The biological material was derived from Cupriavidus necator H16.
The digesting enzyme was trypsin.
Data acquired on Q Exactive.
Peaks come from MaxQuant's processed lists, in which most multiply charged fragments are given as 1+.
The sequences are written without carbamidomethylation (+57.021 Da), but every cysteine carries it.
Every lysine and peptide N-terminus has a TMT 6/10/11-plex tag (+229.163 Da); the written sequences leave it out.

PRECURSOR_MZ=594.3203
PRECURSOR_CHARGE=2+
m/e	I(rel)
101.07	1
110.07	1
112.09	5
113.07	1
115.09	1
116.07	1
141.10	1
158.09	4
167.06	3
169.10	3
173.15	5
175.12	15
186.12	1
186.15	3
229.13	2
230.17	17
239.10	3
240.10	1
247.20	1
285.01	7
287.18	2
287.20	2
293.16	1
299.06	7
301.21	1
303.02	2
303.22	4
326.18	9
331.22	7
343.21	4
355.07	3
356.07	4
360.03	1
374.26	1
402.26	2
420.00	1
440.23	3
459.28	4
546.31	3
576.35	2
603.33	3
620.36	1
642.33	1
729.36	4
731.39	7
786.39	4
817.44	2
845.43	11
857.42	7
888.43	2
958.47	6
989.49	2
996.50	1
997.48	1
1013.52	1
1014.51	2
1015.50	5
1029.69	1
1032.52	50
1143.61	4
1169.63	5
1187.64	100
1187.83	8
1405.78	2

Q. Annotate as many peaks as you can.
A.
101.07: immonium Q
112.09: immonium R-NH3
158.09: y1-NH3
175.12: y1
229.13: y2-NH3
230.17: intact tag
303.22: a1
326.18: y3-NH3
331.22: b1
343.21: y3
374.26: a2
402.26: b2
440.23: y4-NH3
459.28: b3
546.31: b4
603.33: b5
642.33: y6
729.36: y7
731.39: b6
786.39: y8
817.44: a7
845.43: b7
857.42: y9
996.50: b9-NH3
1013.52: b9
1187.64: prec

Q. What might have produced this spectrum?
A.
1) TAGSGQNPAR 99%